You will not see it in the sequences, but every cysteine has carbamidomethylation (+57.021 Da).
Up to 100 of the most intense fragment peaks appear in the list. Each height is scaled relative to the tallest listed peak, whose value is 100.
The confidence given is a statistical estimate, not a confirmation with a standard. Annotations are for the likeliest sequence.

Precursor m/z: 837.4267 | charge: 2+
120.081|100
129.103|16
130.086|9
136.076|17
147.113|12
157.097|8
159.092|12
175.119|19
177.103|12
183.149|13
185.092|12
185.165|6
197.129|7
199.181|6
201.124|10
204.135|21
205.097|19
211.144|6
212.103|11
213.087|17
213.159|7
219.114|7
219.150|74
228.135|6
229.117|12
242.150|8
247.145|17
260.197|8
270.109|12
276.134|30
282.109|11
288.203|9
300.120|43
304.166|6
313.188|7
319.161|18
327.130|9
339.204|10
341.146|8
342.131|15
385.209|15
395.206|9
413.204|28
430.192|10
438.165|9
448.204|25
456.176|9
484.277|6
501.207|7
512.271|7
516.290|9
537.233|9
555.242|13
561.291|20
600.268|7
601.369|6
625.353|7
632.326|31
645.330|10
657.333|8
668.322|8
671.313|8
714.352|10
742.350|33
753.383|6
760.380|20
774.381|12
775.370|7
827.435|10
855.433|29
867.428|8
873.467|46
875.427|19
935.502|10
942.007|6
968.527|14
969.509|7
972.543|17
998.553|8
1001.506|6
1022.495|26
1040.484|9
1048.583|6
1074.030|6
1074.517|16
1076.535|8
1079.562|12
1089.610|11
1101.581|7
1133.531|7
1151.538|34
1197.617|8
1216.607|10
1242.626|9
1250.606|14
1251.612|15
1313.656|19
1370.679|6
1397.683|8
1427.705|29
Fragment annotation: y(1) +K at 147.11, y(2) +G at 204.14, y(3) +D at 319.16, y(4) +E at 448.20, y(5) +I at 561.29, y(6) +A at 632.33, y(7) +Q at 760.38, y(8) +L at 873.47, y(9) +V at 972.54, y(10) +E at 1101.58, y(11) +D at 1216.61, y(12) +P at 1313.66, y(12) 2+ at 657.33, y(13) +G at 1370.68, y(14) +G at 1427.71, y(14) 2+ at 714.35, b(2) +FV at 247.15, b(3) +G at 304.17, y(1)-H2O at 129.10, y(1)-NH3 at 130.09, y(4)-H2O at 430.19, a(2) at 219.15, internal-GGP at 212.10, internal-GPD at 270.11, internal-LQA at 313.19, internal-GGPD at 327.13, internal-PDE at 342.13, imm(F) at 120.08
Possible identities: {"FVGGPDEVLQAIEDGK": "99%"}
Molecular formula: C74H116N18O26; Calculated monoisotopic mass: 1672.8308 Da; Share of listed intensity explained: 41%; Bond coverage: 14 of 15; Neutral mass: 1672.839 Da

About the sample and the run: The peptides result from digestion with trypsin. Fragmentation type: HCD.